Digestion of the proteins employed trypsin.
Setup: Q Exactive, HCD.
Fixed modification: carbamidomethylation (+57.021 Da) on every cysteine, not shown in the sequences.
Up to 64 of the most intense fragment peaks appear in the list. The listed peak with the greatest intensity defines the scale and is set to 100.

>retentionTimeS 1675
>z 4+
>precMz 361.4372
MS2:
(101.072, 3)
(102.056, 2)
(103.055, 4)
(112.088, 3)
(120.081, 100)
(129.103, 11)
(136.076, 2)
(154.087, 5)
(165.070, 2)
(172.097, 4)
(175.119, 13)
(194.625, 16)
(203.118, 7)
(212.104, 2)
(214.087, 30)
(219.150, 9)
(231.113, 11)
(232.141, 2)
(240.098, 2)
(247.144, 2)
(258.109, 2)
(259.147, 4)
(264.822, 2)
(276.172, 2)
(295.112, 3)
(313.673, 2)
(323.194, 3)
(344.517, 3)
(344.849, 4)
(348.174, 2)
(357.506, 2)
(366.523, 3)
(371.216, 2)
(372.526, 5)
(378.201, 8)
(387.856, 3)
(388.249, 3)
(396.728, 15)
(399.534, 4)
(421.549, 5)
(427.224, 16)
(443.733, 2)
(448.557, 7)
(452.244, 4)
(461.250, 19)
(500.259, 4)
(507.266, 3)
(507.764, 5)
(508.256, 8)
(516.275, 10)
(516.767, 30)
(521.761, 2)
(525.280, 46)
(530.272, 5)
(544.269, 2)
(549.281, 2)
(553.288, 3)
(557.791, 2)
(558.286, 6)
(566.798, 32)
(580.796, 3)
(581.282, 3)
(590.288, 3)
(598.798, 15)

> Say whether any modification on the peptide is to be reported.
Yes. Present: oxidation on M3.

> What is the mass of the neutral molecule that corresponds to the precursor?
Applying (m/z − 1.00728) × 4 yields 1441.720 Da.

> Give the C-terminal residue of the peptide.
R = arginine.

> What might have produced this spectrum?
VFM[Oxidation]QEFKEGRR [high, 99%]

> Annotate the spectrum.
imm(Q) (101.072), imm(E) (102.056), imm(R-NH3) (112.088), imm(F) (120.081), y1 (175.119), y3²⁺ (194.625), a2 (219.150), internal QE-H2O (240.098), b2 (247.144), internal QE (258.109), y4²⁺ (259.147), y6³⁺ (264.822), internal FK (276.172), internal FM[Oxidation] (295.112), y5²⁺ (323.194), y3-NH3 (371.216), y6²⁺ (396.728), y9³⁺ (399.534), y10³⁺ (448.557), y7-H2O²⁺ (452.244), y7²⁺ (461.250), y4-NH3 (500.259), y8-H2O²⁺ (516.275), y8-NH3²⁺ (516.767), y8²⁺ (525.280), y9-CH4SO²⁺ (566.798), y9-NH3²⁺ (590.288), y9²⁺ (598.798)

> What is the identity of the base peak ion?
The peak at m/z 120.081 is assigned to imm(F), which represents the immonium ion of phenylalanine.